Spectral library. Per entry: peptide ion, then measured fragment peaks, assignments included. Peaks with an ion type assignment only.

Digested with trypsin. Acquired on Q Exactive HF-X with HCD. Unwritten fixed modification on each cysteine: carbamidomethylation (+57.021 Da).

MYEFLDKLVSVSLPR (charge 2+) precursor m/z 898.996
104.054   0.312 = imm. M,
120.082   0.320 = imm. F,
136.078   0.276 = imm. Y,
175.122   0.237 = y1,
255.148   0.191 = y2-NH3,
267.120   0.820 = a2,
272.175   0.384 = y2,
295.115   0.636 = b2,
385.262   0.117 = y3,
424.159   1.000 = b3,
440.189   0.137 = int(YEF),
472.297   0.282 = y4,
543.238   0.140 = a4,
571.228   0.317 = b4,
571.364   0.149 = y5,
658.398   0.849 = y6,
743.436   0.105 = y13-NH3^2,
751.936   0.208 = y13^2,
757.467   0.803 = y7,
833.474   0.173 = y14^2,
870.554   0.860 = y8,
889.989   0.094 = parent-H2O^2,
890.480   0.278 = parent-NH3^2,
998.650   0.534 = y9,
1040.519   0.225 = b8,
1139.590   0.117 = b9,
1226.770   0.433 = y11,
1373.844   0.260 = y12,
1502.868   0.140 = y13
Probability correct: 0.99

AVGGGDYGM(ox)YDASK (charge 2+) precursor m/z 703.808
129.104   0.118 = y1-H2O,
130.088   0.046 = y1-NH3,
136.078   0.077 = imm. Y,
143.120   1.000 = a2,
147.115   0.154 = y1,
171.115   0.418 = b2,
172.074   0.047 = int(GGG),
214.122   0.169 = int(VGG),
228.138   0.068 = b3,
234.148   0.215 = y2,
285.160   0.046 = b4,
287.103   0.160 = int(GGGD),
305.187   0.103 = y3,
420.216   0.087 = y4,
457.208   0.045 = b6,
475.706   0.058 = y8^2,
583.283   0.110 = y5,
618.758   0.069 = y12^2,
723.340   0.110 = y7-CH4SO,
730.314   0.068 = y6,
787.339   0.358 = y7,
886.406   0.074 = y8-CH4SO,
950.405   0.168 = y8,
1122.464   0.070 = y10,
1172.502   0.235 = y12-CH4SO,
1179.475   0.079 = y11,
1236.502   0.439 = y12
Probability correct: 0.99

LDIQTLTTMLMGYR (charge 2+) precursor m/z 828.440
101.073   0.092 = imm. Q,
175.121   0.107 = y1,
187.147   0.028 = int(TL-CO),
197.131   0.029 = int(TL-H2O),
201.126   0.115 = a2,
212.106   0.075 = int(QT-H2O),
215.142   0.045 = int(TL),
229.121   0.299 = b2,
230.117   0.085 = int(QT),
242.153   0.284 = int(IQ),
314.211   0.038 = a3,
325.191   0.100 = int(IQT-H2O),
338.186   0.045 = y2,
342.207   0.177 = b3,
343.203   0.084 = int(IQT),
357.180   0.082 = int(DIQ),
395.209   0.235 = y3,
442.273   0.019 = a4,
452.254   0.017 = b4-H2O,
458.230   0.063 = int(DIQT),
470.266   0.070 = b4,
509.219   0.026 = y4-NH3,
526.247   0.218 = y4,
543.324   0.021 = a5,
553.304   0.164 = b5-H2O,
571.316   0.123 = b5,
584.807   0.032 = y10-H2O^2,
639.337   0.197 = y5,
648.833   0.119 = y11-H2O^2,
666.388   0.055 = b6-H2O,
684.401   0.029 = b6,
705.378   0.031 = y12-H2O^2,
770.376   0.217 = y6,
871.428   0.405 = y7,
954.470   0.031 = y8-H2O,
972.477   1.000 = y8,
1067.551   0.024 = y9-H2O,
1085.562   0.556 = y9,
1168.593   0.048 = y10-H2O,
1186.611   0.829 = y10,
1296.661   0.064 = y11-H2O,
1297.646   0.081 = y11-NH3,
1314.674   0.237 = y11,
1427.767   0.032 = y12
Probability correct: 0.85
Other candidates: IDIQTLTTMLMGYR (0.15)